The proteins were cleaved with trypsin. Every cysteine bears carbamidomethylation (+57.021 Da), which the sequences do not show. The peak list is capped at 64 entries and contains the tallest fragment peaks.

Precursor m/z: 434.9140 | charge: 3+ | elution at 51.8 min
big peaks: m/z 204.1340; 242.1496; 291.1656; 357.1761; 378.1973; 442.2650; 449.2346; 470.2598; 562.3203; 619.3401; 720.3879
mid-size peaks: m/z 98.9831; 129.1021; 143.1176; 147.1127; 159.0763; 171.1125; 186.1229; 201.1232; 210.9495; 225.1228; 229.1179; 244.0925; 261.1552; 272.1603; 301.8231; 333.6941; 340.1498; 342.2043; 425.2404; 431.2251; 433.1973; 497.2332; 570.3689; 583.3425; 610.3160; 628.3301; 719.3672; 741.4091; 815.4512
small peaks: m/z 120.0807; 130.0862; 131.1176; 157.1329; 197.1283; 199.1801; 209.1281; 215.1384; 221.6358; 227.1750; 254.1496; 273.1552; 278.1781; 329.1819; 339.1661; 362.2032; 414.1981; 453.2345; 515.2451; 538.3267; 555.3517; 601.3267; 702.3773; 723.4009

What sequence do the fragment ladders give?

Precursor m/z 434.9140, charge 3+, neutral mass 1301.720 Da.

y series read C-terminus first; origin at water plus a proton (19.018):
y1 147.1127: +128.0949 = K
y2 204.1340: +57.0213 = G
y3 291.1656: +87.0316 = S
y4 378.1973: +87.0317 = S
y5 449.2346: +71.0373 = A
y6 562.3203: +113.0857 = L/I
y7 619.3401: +57.0198 = G
y8 720.3879: +101.0478 = T
Final y -> MH+: 582.34 = an open gap

b series, reading in from the N-terminus, initial value a proton (1.007):
b2 242.1496: +241.1423 = a gap that fits L/I + Q (order open)
b3 357.1761: +115.0265 = D
b4 470.2598: +113.0837 = L/I
b5 583.3425: +113.0827 = L/I
b7 741.4091: +158.0666 = a gap that fits A + S, or G + T (order open)

Combined: [gap 241.1423]DLLTGLASSGK. These steps give only the mass of each gap. L is written for L/I.

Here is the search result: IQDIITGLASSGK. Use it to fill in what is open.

IQ weighs 241.143, for the gap of 241.1423.
Peptide mass: 1301.719 Da (calculated).

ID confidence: 0.99
Peak annotations: 147.1127 -> y1 +K; 204.1340 -> y2 +G; 291.1656 -> y3 +S; 378.1973 -> y4 +S; 449.2346 -> y5 +A; 225.1228 -> y5²⁺; 562.3203 -> y6 +L; 619.3401 -> y7 +G; 720.3879 -> y8 +T; 242.1496 -> b2 +IQ; 357.1761 -> b3 +D; 470.2598 -> b4 +I; 583.3425 -> b5 +I; 741.4091 -> b7 +TG; 129.1021 -> y1-H2O; 130.0862 -> y1-NH3; 186.1229 -> y2-H2O; 273.1552 -> y3-H2O; 431.2251 -> y5-H2O; 601.3267 -> y7-H2O; 702.3773 -> y8-H2O; 339.1661 -> b3-H2O; 340.1498 -> b3-NH3; 453.2345 -> b4-NH3; 723.4009 -> b7-H2O; 329.1819 -> a3; 442.2650 -> a4; 555.3517 -> a5; 143.1176 -> int(GL-CO); 159.0763 -> int(TG); 171.1125 -> int(GL); 197.1283 -> int(IT-H2O); 199.1801 -> int(II-CO); 201.1232 -> int(DI-CO); 215.1384 -> int(IT); 227.1750 -> int(II); 229.1179 -> int(DI); 244.0925 -> int(QD); 254.1496 -> int(ITG-H2O); 272.1603 -> int(ITG); 342.2043 -> int(DII)